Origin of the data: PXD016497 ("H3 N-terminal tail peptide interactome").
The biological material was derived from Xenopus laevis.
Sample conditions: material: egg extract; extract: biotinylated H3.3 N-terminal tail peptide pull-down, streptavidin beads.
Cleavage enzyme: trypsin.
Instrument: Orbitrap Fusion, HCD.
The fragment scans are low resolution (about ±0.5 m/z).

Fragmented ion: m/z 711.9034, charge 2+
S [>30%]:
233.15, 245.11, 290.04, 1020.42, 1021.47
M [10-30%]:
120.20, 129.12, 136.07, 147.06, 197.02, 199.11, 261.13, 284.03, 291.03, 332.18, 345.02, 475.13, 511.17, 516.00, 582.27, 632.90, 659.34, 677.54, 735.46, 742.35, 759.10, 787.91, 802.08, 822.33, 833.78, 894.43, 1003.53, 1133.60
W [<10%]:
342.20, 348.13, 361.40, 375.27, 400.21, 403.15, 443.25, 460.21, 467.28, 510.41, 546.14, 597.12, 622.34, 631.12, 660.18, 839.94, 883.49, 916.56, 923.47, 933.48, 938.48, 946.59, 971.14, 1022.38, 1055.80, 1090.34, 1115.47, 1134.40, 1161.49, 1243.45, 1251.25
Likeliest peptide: AAFLPTSLFLTNK (more likely than not); else AAFLPTSIFLTNK (less likely)
Observed mass: 1421.792 Da
Peaks accounted for, taking the likeliest candidate: y1 = 147.06 | y2 = 261.13 | y4 = 475.13 | y5 = 622.34 | y6 = 735.46 | y7 = 822.33 | y8 = 923.47 | y9 = 1020.42 | y10 = 1133.60 | b3 = 290.04 | b4 = 403.15 | y1-H2O = 129.12 | y3-NH3 = 345.02 | y9-NH3 = 1003.53 | y10-H2O = 1115.47 | a4 = 375.27 | imm F = 120.20 | y9 iso1 = 1021.47